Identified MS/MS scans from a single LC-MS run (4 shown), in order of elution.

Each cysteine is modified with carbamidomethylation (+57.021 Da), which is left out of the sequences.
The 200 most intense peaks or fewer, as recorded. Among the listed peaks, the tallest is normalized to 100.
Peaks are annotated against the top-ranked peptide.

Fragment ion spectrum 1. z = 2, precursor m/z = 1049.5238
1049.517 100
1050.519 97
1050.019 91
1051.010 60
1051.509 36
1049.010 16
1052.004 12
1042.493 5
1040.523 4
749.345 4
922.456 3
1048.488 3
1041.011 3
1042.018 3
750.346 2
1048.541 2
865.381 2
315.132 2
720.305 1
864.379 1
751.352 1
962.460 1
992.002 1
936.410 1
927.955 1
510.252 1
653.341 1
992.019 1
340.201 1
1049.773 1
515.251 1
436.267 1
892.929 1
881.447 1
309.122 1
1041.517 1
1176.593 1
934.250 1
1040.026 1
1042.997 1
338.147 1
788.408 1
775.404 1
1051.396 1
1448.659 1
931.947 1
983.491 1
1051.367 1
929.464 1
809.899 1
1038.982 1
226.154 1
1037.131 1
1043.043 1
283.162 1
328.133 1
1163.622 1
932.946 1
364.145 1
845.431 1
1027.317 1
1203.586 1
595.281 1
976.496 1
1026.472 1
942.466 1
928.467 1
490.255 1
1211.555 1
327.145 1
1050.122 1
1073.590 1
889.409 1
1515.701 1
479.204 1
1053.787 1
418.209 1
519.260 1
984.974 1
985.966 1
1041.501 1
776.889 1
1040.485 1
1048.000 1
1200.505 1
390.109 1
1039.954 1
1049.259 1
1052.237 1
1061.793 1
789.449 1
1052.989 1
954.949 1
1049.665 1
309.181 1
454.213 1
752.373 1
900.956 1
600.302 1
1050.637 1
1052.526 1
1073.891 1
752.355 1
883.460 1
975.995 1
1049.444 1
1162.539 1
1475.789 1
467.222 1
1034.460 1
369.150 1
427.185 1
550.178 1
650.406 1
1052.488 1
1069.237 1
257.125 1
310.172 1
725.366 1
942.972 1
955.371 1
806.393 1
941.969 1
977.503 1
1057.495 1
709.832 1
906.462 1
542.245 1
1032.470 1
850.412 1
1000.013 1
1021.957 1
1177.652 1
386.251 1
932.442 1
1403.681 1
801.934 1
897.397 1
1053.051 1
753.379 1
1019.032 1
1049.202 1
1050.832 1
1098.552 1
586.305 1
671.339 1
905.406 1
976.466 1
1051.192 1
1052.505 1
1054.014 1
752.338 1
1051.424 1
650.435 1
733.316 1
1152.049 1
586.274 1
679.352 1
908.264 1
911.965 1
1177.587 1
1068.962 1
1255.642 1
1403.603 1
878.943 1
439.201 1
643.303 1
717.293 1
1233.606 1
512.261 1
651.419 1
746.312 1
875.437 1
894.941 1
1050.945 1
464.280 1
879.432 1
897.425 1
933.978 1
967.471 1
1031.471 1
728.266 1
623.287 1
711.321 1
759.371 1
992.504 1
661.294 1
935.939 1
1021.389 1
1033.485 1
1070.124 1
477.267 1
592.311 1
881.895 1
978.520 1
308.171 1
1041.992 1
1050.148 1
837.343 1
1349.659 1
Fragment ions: 310.172 is y(2); 510.252 is y(4); 515.251 is b(5); 542.245 is internal PTVDE; 586.274 is b(6); 749.345 is b(7); 750.346 is b(7) iso1; 751.352 is b(7) iso2; 752.355 is b(7) iso3; 850.412 is b(16)-H2O++; 864.379 is b(8); 894.941 is b(17)++; 905.406 is y(8)-NH3; 922.456 is y(8); 927.955 is y(17)++; 967.471 is b(18)-H2O++; 976.466 is b(18)++; 983.491 is y(18)-NH3++; 992.002 is y(18)++; 992.504 is y(18)++ iso1; 1031.471 is b(10)-NH3; 1032.470 is b(10)-NH3 iso1; 1040.523 is p-H2O++; 1041.011 is p-NH3++; 1041.517 is p-NH3++ iso1; 1049.517 is p++; 1050.019 is p++ iso1; 1050.519 is p++ iso2; 1163.622 is y(10); 1176.593 is b(11); 1177.587 is b(11) iso1; 1255.642 is b(12)-H2O
Call: DKAAEAYDAIKPTVDEAYK (0.95)
Error: +3.1 ppm; Matched intensity: 57%; Bond coverage: 11 of 18; Precursor neutral mass: 2097.033 Da

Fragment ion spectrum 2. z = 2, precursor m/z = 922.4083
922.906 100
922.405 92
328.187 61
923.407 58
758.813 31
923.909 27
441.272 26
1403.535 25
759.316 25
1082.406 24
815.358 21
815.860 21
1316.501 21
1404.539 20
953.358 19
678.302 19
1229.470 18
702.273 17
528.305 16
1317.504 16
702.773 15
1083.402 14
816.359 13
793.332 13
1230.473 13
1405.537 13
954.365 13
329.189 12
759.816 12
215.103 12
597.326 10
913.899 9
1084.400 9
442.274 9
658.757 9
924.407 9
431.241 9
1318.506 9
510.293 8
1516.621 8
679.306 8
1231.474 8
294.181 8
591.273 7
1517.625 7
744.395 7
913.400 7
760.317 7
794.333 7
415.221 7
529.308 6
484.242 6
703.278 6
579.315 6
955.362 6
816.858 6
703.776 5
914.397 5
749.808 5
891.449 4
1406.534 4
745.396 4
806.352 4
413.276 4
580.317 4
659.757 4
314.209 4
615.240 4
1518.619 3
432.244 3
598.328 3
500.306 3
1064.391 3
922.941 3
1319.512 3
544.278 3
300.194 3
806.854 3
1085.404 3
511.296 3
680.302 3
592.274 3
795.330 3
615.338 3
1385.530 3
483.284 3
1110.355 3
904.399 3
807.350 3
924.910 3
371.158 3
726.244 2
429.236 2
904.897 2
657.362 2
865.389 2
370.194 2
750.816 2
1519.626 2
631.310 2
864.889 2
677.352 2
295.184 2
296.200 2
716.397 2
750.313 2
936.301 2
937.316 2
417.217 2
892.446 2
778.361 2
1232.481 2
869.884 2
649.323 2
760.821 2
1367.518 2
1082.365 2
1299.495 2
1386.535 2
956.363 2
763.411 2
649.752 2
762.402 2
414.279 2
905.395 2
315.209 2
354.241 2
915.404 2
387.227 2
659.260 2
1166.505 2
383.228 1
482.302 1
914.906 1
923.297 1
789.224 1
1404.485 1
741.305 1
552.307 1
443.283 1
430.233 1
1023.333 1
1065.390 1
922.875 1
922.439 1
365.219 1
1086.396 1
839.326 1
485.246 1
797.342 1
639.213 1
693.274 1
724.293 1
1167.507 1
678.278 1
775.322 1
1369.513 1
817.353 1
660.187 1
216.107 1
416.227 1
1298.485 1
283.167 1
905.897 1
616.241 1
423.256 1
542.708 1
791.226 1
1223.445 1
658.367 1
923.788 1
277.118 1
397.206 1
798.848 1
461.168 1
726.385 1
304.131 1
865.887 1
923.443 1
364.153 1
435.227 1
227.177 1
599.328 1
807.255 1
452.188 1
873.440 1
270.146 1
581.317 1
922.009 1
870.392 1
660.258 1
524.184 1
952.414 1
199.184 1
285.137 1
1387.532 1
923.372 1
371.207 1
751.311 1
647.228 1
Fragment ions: 215.103 is b(2); 216.107 is b(2) iso1; 227.177 is internal IL; 277.118 is internal FE; 285.137 is internal HF; 294.181 is y(2); 295.184 is y(2) iso1; 296.200 is internal ILS-H2O; 300.194 is a(3); 314.209 is internal ILS; 328.187 is b(3); 329.189 is b(3) iso1; 364.153 is internal SFE; 413.276 is a(4); 414.279 is a(4) iso1; 423.256 is b(4)-H2O; 431.241 is y(3); 432.244 is y(3) iso1; 435.227 is internal LSSF; 441.272 is b(4); 442.274 is b(4) iso1; 500.306 is a(5); 510.293 is b(5)-H2O; 511.296 is b(5)-H2O iso1; 524.184 is internal SFEC; 528.305 is b(5); 529.308 is b(5) iso1; 591.273 is y(4); 592.274 is y(4) iso1; 597.326 is b(6)-H2O; 598.328 is b(6)-H2O iso1; 599.328 is b(6)-H2O iso2; 615.240 is y(9)++; 615.338 is b(6); 649.752 is y(10)-H2O++; 658.757 is y(10)++; 659.260 is y(10)++ iso1; 678.302 is y(5); 679.306 is y(5) iso1; 693.274 is y(11)-H2O++; 702.273 is y(11)++; 702.773 is y(11)++ iso1; 703.278 is y(11)++ iso2; 703.776 is y(11)++ iso3; 744.395 is b(7)-H2O; 745.396 is b(7)-H2O iso1; 749.808 is y(12)-H2O++; 750.313 is y(12)-H2O++ iso1; 750.816 is y(12)-H2O++ iso2; 751.311 is y(12)-H2O++ iso3; 758.813 is y(12)++; 759.316 is y(12)++ iso1; 759.816 is y(12)++ iso2; 760.317 is y(12)++ iso3; 762.402 is b(7); 775.322 is y(6)-H2O; 793.332 is y(6); 794.333 is y(6) iso1; 795.330 is y(6) iso2; 806.352 is y(13)-H2O++; 806.854 is y(13)-H2O++ iso1; 807.350 is y(13)-H2O++ iso2; 815.358 is y(13)++; 815.860 is y(13)++ iso1; 816.359 is y(13)++ iso2; 816.858 is y(13)++ iso3; 864.889 is y(14)++; 865.389 is y(14)++ iso1; 865.887 is y(14)++ iso2; 873.440 is b(8)-H2O; 891.449 is b(8); 892.446 is b(8) iso1; 913.400 is p-H2O++; 913.899 is p-NH3++; 914.397 is p-NH3++ iso1; 914.906 is p-NH3++ iso2; 915.404 is p-NH3++ iso3; 922.405 is p++; 922.906 is p++ iso1; 953.358 is y(7); 954.365 is y(7) iso1; 955.362 is y(7) iso2; 956.363 is y(7) iso3; 1064.391 is y(8)-H2O; 1065.390 is y(8)-H2O iso1; 1082.406 is y(8); 1083.402 is y(8) iso1; 1084.400 is y(8) iso2; 1085.404 is y(8) iso3; 1166.505 is b(10); 1167.507 is b(10) iso1; 1229.470 is y(9); 1230.473 is y(9) iso1; 1231.474 is y(9) iso2; 1232.481 is y(9) iso3; 1298.485 is y(10)-H2O; 1299.495 is y(10)-NH3; 1316.501 is y(10); 1317.504 is y(10) iso1; 1318.506 is y(10) iso2; 1319.512 is y(10) iso3; 1385.530 is y(11)-H2O; 1386.535 is y(11)-H2O iso1; 1387.532 is y(11)-H2O iso2; 1403.535 is y(11); 1404.539 is y(11) iso1; 1405.537 is y(11) iso2; 1406.534 is y(11) iso3; 1516.621 is y(12); 1517.625 is y(12) iso1; 1518.619 is y(12) iso2; 1519.626 is y(12) iso3
Call: DVILSSFECDSCHFK (0.99)
Error: +5.6 ppm; Matched intensity: 81%; Bond coverage: 13 of 14; Precursor neutral mass: 1842.802 Da

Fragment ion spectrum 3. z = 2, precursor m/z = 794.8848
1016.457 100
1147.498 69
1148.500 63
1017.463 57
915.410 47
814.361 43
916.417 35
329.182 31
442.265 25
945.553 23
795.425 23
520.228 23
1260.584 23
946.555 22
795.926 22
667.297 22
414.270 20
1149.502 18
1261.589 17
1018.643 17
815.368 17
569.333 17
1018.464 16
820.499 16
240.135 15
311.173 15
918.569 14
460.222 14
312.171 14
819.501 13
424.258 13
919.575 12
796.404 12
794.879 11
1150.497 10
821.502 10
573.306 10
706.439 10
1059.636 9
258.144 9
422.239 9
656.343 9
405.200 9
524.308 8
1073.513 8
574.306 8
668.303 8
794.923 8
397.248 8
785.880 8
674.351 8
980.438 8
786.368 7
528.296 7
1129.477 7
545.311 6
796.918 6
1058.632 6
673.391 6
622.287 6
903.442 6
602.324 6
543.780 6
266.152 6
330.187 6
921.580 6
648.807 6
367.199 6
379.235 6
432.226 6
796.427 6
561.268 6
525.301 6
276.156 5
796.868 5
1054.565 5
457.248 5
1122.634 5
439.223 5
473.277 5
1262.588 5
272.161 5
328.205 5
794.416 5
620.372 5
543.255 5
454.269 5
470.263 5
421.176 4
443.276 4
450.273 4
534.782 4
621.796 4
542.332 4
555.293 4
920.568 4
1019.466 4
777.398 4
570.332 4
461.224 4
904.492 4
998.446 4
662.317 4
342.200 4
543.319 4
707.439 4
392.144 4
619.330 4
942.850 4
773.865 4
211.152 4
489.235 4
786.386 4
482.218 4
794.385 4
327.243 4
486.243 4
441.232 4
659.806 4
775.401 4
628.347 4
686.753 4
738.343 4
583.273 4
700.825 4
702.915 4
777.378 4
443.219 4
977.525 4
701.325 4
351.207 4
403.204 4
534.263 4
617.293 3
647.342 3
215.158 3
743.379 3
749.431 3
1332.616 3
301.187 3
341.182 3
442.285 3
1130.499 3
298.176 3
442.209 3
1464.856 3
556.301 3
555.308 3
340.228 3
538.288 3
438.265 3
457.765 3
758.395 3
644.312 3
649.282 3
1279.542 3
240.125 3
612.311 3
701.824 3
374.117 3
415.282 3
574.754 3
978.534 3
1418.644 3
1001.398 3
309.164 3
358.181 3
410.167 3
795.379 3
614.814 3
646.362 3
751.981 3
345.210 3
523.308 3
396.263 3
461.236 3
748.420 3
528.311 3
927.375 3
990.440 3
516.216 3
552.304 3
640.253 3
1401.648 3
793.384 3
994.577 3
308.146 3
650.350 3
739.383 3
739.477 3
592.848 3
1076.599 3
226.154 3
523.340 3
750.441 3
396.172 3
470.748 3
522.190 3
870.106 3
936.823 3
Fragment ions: 240.135 is b(3)-H2O; 258.144 is b(3); 272.161 is internal ISA; 276.156 is y(2); 301.187 is a(4); 311.173 is b(4)-H2O; 329.182 is b(4); 330.187 is b(4) iso1; 374.117 is internal DEE; 392.144 is internal FDE; 405.200 is y(3); 414.270 is a(5); 424.258 is b(5)-H2O; 442.265 is b(5); 520.228 is y(4); 525.301 is b(6)-CH4SO; 621.796 is y(10)-H2O++; 622.287 is y(10)-NH3++; 649.282 is y(5)-H2O; 667.297 is y(5); 668.303 is y(5) iso1; 700.825 is y(12)-H2O++; 701.325 is y(12)-H2O++ iso1; 701.824 is y(12)-H2O++ iso2; 775.401 is b(8); 785.880 is p-H2O++; 786.368 is p-NH3++; 786.386 is p-H2O++ iso1; 794.879 is p++; 795.379 is p++ iso1; 814.361 is y(6); 815.368 is y(6) iso1; 1129.477 is y(9)-H2O; 1147.498 is y(9); 1148.500 is y(9) iso1; 1149.502 is y(9) iso2; 1150.497 is y(9) iso3; 1260.584 is y(10); 1261.589 is y(10) iso1; 1262.588 is y(10) iso2; 1401.648 is y(12)-NH3; 1418.644 is y(12)
Call: GISALM(ox)SVFFDEEK (0.99)
Error: +3.8 ppm; Matched intensity: 34%; Bond coverage: 9 of 13; Precursor neutral mass: 1587.755 Da

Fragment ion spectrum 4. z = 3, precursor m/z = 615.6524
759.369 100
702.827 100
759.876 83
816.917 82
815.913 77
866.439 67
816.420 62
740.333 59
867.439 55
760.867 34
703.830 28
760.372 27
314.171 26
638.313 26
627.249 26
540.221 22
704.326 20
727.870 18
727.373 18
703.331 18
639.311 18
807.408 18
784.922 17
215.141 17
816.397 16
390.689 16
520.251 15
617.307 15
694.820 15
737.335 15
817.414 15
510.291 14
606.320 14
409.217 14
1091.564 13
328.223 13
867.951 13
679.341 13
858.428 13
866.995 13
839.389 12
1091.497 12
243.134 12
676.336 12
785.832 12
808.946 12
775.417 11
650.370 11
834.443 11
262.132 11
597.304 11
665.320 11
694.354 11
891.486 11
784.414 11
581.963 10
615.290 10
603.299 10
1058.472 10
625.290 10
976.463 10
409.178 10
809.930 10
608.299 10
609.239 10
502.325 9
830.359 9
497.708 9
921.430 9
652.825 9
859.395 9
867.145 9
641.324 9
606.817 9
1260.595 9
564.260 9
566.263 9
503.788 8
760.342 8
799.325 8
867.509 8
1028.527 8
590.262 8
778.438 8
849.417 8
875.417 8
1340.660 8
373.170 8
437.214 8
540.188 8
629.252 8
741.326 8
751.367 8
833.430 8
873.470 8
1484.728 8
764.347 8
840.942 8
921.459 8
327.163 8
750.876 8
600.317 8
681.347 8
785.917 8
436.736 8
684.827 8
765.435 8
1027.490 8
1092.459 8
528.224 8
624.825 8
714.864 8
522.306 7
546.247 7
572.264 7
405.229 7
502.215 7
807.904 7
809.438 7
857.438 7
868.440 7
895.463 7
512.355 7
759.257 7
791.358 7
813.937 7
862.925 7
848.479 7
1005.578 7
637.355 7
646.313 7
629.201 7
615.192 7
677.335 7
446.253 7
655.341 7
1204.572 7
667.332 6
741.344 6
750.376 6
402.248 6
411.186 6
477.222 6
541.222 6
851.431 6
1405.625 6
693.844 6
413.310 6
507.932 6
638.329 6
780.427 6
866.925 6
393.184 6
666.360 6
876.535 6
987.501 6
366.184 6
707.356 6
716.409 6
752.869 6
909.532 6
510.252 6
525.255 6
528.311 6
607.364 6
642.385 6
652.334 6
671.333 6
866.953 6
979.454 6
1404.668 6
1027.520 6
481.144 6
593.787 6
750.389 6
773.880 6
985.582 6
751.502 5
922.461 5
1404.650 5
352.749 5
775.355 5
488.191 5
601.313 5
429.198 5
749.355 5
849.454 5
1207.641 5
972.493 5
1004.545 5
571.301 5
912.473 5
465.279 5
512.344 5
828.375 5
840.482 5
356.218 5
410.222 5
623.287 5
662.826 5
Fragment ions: 215.141 is b(2); 314.171 is internal IEA; 328.223 is b(3); 356.218 is internal LIE; 409.178 is y(3); 429.198 is internal EALD; 437.214 is internal ALDH; 481.144 is internal SMM(ox)D; 503.788 is b(9)++; 540.221 is y(4); 541.222 is y(4) iso1; 546.247 is y(9)++; 593.787 is y(10)-H2O++; 609.239 is y(5)-H2O; 627.249 is y(5); 638.313 is y(11)++; 676.336 is y(6)-CH4SO; 677.335 is y(6)-CH4SO iso1; 702.827 is y(12)++; 703.331 is y(12)++ iso1; 703.830 is y(12)++ iso2; 704.326 is y(12)++ iso3; 727.373 is y(13)-CH4SO++; 727.870 is y(13)-CH4SO++ iso1; 740.333 is y(6); 750.376 is y(13)-H2O++; 750.876 is y(13)-H2O++ iso1; 759.369 is y(13)++; 759.876 is y(13)++ iso1; 760.372 is y(13)++ iso2; 760.867 is y(13)++ iso3; 807.408 is y(14)-NH3++; 807.904 is y(14)-NH3++ iso1; 815.913 is y(14)++; 816.420 is y(14)++ iso1; 816.917 is y(14)++ iso2; 817.414 is y(14)++ iso3; 834.443 is y(15)-CH4SO++; 839.389 is y(7); 857.438 is y(15)-H2O++; 866.439 is y(15)++; 976.463 is y(8); 1027.490 is y(9)-CH4SO; 1091.497 is y(9); 1204.572 is y(10); 1340.660 is y(12)-CH4SO; 1404.650 is y(12)
Call: ITLIEALDHVLSMM(ox)DK (0.90); alternatively ITLIEALDHVLSM(ox)MDK (0.10)
Error: -3.8 ppm; Matched intensity: 47%; Bond coverage: 13 of 15; Precursor neutral mass: 1843.935 Da

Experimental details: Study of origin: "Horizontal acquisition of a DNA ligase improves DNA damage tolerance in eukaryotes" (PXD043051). Source species: Adineta vaga. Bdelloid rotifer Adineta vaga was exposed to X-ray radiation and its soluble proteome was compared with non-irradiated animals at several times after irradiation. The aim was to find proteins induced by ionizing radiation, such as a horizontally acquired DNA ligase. Sample details: material: whole animal soluble protein extract. Proteolysis: trypsin. Measurements were performed with timsTOF Pro as the instrument.